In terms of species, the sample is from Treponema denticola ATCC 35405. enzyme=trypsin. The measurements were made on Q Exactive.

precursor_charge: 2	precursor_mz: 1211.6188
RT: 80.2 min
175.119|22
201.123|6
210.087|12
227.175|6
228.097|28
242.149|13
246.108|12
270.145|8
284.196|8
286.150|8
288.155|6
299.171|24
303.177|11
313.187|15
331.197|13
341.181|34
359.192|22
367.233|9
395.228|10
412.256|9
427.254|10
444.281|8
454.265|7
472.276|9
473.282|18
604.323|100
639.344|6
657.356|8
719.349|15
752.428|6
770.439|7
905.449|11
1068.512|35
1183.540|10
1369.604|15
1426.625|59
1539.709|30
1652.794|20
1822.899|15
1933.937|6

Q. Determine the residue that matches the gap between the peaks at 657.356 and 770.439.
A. The residue mass of leucine or isoleucine (L/I) is 113.084, which matches the gap of 113.083.

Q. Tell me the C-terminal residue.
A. Residue: arginine (R).

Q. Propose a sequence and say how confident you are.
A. ASSLIQGLLLGGEDYSVDMGIQR (99%)

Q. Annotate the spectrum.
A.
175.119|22 [y1]
201.123|6 [internal-SL]
210.087|12 [?]
227.175|6 [internal-LI]
228.097|28 [b3-18]
242.149|13 [internal-IQ]
246.108|12 [b3]
270.145|8 [internal-SSL-18]
284.196|8 [internal-GLL]
286.150|8 [y2-17]
288.155|6 [internal-SSL]
299.171|24 [internal-IQG]
303.177|11 [y2]
313.187|15 [?]
331.197|13 [a4]
341.181|34 [b4-18]
359.192|22 [b4]
367.233|9 [?]
395.228|10 [?]
412.256|9 [internal-LIQG]
427.254|10 [?]
444.281|8 [a5]
454.265|7 [b5-18]
472.276|9 [b5]
473.282|18 [y4]
604.323|100 [y5]
639.344|6 [b7-18]
657.356|8 [b7]
719.349|15 [y6]
752.428|6 [b8-18]
770.439|7 [b8]
905.449|11 [y8]
1068.512|35 [y9]
1183.540|10 [y10]
1369.604|15 [y12]
1426.625|59 [y13]
1539.709|30 [y14]
1652.794|20 [y15]
1822.899|15 [y17]
1933.937|6 [y18-17]

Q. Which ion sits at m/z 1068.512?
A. m/z 1068.512 represents y9, namely the last 9 residues (YSVDMGIQR), charge 1+.

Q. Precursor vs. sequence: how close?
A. Calculated m/z 1211.6178 implies an error of +0.9 ppm.

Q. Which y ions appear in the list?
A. y1, y2, y4, y5, y6, y8, y9, y10, y12, y13, y14, y15 and y17.

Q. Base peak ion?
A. m/z 604.323 represents y5, namely the last 5 residues (MGIQR), charge 1+.